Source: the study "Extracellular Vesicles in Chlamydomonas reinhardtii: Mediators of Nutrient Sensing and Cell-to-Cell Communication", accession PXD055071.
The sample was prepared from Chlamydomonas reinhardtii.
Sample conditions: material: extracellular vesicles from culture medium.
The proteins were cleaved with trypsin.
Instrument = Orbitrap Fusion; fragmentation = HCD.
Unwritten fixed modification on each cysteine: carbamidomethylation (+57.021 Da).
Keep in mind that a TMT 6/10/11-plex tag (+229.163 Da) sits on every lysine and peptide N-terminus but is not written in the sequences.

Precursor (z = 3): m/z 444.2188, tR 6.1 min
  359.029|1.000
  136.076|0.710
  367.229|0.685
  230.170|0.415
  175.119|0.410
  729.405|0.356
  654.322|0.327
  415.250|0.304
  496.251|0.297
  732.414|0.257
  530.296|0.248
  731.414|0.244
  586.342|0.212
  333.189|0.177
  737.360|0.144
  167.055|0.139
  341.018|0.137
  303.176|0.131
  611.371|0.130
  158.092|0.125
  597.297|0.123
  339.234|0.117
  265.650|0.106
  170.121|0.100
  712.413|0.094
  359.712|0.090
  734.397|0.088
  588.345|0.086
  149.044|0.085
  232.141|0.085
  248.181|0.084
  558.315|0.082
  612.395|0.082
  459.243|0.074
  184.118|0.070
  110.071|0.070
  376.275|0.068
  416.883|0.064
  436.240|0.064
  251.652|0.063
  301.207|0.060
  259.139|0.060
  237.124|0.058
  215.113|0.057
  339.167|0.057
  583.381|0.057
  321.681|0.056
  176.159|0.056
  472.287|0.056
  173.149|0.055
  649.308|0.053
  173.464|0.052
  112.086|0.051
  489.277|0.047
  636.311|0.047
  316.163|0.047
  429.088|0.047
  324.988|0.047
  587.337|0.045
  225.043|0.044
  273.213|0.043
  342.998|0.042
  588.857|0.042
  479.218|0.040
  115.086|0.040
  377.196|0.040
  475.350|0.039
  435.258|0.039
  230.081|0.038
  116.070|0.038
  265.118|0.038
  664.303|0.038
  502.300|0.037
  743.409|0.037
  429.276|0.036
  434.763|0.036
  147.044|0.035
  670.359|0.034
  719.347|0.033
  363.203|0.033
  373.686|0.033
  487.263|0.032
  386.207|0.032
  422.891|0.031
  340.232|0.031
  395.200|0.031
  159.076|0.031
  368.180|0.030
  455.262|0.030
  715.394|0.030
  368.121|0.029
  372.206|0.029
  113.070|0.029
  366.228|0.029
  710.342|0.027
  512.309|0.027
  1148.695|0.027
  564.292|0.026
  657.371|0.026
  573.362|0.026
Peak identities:
ion	m/z
immonium Y	136.076
b1	367.229
tag ion	230.170
y1	175.119
y6	654.322
y4	496.251
b2	530.296
y3	333.189
y7-CH4SO	737.360
y1-NH3	158.092
y5	597.297
a1	339.234
b2²⁺	265.650
y2	232.141
b1²⁺	184.118
immonium H	110.071
y2-NH3	215.113
b3²⁺	339.167
immonium R-NH3	112.086
y6-H2O	636.311
y3-NH3	316.163
a2	502.300
Candidate sequences:
1) HYM(ox)GTYTGR (0.99)
Modified residues: oxidation on M3; Molecular formula: C55[13C]4H88N15[15N]O17S; Monoisotopic mass: 1329.6339 Da; Mass error: +0.5 ppm; Matched intensity: 42%; Cleavages seen: 8 of 8; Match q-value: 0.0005; Source protein: EGF-like domain-containing protein (CHLRE_12g489300v5, A0A2K3D287); Location: 155-163; Species: Chlamydomonas reinhardtii; Observed mass: 1329.635 Da; Order taken from the database: none